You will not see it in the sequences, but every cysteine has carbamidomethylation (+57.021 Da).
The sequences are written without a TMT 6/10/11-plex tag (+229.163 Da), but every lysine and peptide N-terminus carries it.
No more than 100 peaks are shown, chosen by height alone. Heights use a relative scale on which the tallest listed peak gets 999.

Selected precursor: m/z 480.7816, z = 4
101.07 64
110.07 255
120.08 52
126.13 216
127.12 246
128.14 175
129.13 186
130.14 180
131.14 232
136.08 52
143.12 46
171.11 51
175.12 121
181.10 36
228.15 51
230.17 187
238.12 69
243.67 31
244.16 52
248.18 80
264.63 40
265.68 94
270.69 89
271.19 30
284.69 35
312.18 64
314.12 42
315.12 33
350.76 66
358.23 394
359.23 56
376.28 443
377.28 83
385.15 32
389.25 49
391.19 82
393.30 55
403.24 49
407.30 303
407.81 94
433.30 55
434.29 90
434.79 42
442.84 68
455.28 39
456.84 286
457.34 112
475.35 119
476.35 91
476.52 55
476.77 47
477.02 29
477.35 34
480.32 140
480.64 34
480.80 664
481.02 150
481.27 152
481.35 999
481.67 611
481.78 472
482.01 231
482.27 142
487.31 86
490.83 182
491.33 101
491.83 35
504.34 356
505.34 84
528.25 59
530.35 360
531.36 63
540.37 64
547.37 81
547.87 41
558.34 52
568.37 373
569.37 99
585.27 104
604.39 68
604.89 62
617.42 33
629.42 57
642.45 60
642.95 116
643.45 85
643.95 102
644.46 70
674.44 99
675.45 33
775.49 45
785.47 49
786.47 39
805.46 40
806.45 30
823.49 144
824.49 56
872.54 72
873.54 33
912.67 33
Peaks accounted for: 101.07 (immonium Q), 110.07 (immonium H), 126.13 (tag reporter), 127.12 (tag reporter), 128.14 (tag reporter), 129.13 (tag reporter), 130.14 (tag reporter), 131.14 (tag reporter), 175.12 (y1), 230.17 (whole tag), 264.63 (y4^2), 391.19 (y3), 434.29 (b6^2), 434.79 (b6^2 M+1), 476.52 (precursor-17^4), 490.83 (b7^2), 491.33 (b7^2 M+1), 491.83 (b7^2 M+2), 528.25 (y4), 547.37 (b8^2), 547.87 (b8^2 M+1), 585.27 (y5), 604.39 (b9^2), 604.89 (b9^2 M+1)
Candidate sequences: {"RVPLTALLNQGHSER": "confident"}
PTMs: only the fixed ones
Chemical formula: C80[13C]4H143N26[15N]O24
Explained intensity: 23%
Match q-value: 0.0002
Neutral mass: 1919.097 Da
Stretches of unproven order: R1-A6, S13-E14
Likely also present: QPLPTGLQK, 3+, precursor 480.64. Ions: 376.28 (y1), 455.28 (b2), 504.34 (y2), 568.37 (b3), 674.44 (y4), 775.49 (y5), 823.49 (b6), 872.54 (y6)

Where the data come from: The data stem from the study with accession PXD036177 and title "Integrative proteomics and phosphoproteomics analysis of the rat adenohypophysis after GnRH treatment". Species of origin: Rattus norvegicus. Sample details: material: adenohypophysis; multiplexed conditions: negative control and GnRH (gonadorelin) treated. The proteins had been digested by trypsin. Mass spectrometer Q Exactive HF, fragmentation HCD.